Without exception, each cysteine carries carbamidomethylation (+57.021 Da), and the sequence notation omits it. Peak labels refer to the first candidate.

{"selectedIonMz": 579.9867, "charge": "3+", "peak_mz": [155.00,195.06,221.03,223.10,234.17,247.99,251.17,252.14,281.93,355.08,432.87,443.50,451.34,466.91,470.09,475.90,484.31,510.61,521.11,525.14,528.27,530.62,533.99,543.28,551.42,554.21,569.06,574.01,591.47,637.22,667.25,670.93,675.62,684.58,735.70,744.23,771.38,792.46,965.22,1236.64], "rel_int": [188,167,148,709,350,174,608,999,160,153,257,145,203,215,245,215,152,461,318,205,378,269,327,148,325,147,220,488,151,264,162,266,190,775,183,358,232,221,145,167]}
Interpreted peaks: 155.00 is y1, 223.10 is a2, 234.17 is y2-H2O, 251.17 is b2, 252.14 is y2, 451.34 is b4, 484.31 is b9 2+, 551.42 is y10 2+, 574.01 is p-H2O 3+, 637.22 is b6, 670.93 is y13-H2O 2+, 684.58 is y6, 744.23 is b14 2+ or y14 2+, 771.38 is y7
Suggested sequence: HLEAADK(+8)GHSPAQK(+8)PK(+8)
Estimated confidence: confident
Elemental formula: C56[13C]18H120N18[15N]6O23
Precursor mass error: -0.1 ppm
From protein: Zinc finger protein 638 (ZNF638, Q14966)
Residues: 596-611
Species: Homo sapiens
Measured neutral mass: 1736.938 Da
Residues whose order the peaks leave open: H1-L2, E3-A4, A5-D6, K7-H9, P11-K14

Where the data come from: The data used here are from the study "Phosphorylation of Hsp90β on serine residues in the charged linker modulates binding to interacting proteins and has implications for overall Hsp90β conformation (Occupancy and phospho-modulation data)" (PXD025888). The sample was obtained from Homo sapiens. Analysis was carried out on Orbitrap Fusion. Fragment masses are of low resolution, good to about 0.5 m/z.